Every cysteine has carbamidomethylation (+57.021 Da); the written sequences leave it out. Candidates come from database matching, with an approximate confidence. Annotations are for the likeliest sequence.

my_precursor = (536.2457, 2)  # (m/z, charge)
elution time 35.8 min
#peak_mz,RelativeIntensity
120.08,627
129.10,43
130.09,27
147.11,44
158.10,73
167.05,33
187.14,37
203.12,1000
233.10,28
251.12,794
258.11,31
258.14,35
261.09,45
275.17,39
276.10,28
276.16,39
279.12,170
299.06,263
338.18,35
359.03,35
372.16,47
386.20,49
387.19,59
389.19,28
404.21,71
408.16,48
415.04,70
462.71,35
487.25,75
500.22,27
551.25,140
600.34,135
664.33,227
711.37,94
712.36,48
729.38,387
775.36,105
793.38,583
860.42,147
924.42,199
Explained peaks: 120.08 is F immonium | 129.10 is y1-H2O | 130.09 is y1-NH3 | 147.11 is y1 | 233.10 is ME-CO internal | 251.12 is a2 | 258.11 is QE internal | 258.14 is y2-H2O | 261.09 is ME internal | 276.10 is M[Oxidation]Q internal | 276.16 is y2 | 279.12 is b2 | 386.20 is y3-H2O | 387.19 is y3-NH3 | 389.19 is LM[Oxidation]Q internal | 404.21 is y3 | 408.16 is b3 | 462.71 is y7++ | 487.25 is y4-CH4SO | 551.25 is y4 | 600.34 is y5-CH4SO | 664.33 is y5 | 729.38 is y6-CH4SO | 775.36 is y6-H2O | 793.38 is y6 | 860.42 is y7-CH4SO | 924.42 is y7
Putative peptide: FMELM[Oxidation]QEK
P(correct): 0.99
Formula: C46H74N10O15S2 | Matched intensity: 70% | Cleavages seen: 7 of 7 | Protein: Golgin subfamily A member 2 (GOLGA2, Q08379) | Protein positions: 812-819 | Observed mass: 1070.477 Da | Order taken from the database: none

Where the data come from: The sample under study is from Homo sapiens. Enzyme: trypsin. Fragmentation was carried out by HCD.